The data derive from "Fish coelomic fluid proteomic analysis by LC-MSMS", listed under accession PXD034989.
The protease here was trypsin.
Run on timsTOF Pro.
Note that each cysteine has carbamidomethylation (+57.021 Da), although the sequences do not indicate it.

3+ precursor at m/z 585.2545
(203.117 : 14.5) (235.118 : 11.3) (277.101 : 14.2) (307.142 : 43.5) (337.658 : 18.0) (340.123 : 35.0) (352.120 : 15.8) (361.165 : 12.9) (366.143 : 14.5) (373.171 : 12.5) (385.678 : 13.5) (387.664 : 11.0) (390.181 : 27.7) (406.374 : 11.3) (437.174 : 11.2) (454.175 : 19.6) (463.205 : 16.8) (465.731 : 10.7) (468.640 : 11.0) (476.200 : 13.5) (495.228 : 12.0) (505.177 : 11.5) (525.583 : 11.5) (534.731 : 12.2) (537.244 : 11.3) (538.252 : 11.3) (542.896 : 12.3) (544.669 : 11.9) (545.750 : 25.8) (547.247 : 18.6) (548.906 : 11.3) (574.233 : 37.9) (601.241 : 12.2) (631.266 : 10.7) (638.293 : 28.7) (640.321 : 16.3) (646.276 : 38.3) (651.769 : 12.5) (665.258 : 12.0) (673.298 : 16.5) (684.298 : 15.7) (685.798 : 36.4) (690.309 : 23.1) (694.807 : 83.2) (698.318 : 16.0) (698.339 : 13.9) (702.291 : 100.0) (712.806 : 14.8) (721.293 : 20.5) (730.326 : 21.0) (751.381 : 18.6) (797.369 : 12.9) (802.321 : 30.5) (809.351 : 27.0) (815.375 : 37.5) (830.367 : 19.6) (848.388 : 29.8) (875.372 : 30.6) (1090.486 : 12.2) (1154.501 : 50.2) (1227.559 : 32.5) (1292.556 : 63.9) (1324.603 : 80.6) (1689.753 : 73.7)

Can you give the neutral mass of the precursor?
1752.742 Da. Working: subtract the proton mass 1.00728 from the m/z, then multiply by 3.

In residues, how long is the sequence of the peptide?
Number of residues: 14.

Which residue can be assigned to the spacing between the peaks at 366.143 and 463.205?
Difference 97.062, in line with proline (P) (residue mass 97.053).

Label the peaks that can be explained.
  307.142 y2 +CK
  454.175 y3 +M(+15.99)
  601.241 y4 +F
  702.291 y5 +T
  815.375 y6 +I
  1154.501 y9 +SDH
  646.276 y10++ +H
  694.807 y11++ +P
  730.326 y12++ +A
  366.143 b3 +M(+15.99)FA
  463.205 b4 +P
  802.321 b7 +HSD
  390.181 y3-CH4SO
  537.244 y4-CH4SO
  638.293 y5-CH4SO
  751.381 y6-CH4SO
  797.369 y6-H2O
  1227.559 y10-CH4SO
  1324.603 y11-CH4SO
  685.798 y11-H2O++
  277.101 b2-H2O
  875.372 b8-CH4SO
  340.123 int HSD
  437.174 int PHSD
  574.233 int PHSDH

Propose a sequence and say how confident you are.
* M(+15.99)FAPHSDHITFM(+15.99)CK (very high, 99%)

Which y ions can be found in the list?
y2, y3, y4, y5, y6, y9, y10, y11 and y12.

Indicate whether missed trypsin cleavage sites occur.
It has none.

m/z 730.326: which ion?
It is y12++ at m/z 730.326: the last 12 residues (APHSDHITFMCK), charge 2+.